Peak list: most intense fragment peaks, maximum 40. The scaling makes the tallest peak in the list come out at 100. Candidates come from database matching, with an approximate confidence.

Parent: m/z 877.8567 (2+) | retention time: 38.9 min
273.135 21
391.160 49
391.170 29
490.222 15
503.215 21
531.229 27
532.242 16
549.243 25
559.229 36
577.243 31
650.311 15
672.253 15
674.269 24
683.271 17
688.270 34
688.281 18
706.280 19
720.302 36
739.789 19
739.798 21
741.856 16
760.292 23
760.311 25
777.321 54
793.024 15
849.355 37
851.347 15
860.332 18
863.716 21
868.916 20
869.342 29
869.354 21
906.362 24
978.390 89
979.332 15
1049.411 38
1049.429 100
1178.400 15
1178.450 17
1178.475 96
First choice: EFNWEAEEDDDVEK
Match probability: 99%
Formula: C75H103N17O32 | Calculated mass: 1753.6955 Da | Bond coverage: 7 of 13 | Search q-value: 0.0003 | Protein match: Uncharacterized protein (NEF87_002620, A0ABY6HS47) | Residues: 238-251 | Observed mass: 1753.699 Da
What each peak is: b3 391.160, a4 549.243, b4-H2O 559.229, b4 577.243, y11-NH3++ 674.269, b5-H2O 688.270, b5 706.280, y6 720.302, y12++ 739.798, b6-NH3 760.292, b6 777.321, y7 849.355, prec-NH3++ 869.342, b7 906.362, y8 978.390, y9 1049.429, y10 1178.475

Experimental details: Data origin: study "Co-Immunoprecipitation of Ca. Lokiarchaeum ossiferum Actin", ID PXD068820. Sample species: Candidatus Lokiarchaeum ossiferum. Experimental condition: material: formaldehyde-crosslinked cell lysate; treatment: anti-Lokiactin antibody pull-down; extract: immunoprecipitation, on-bead digest. Enzyme: trypsin. The instrument was timsTOF HT.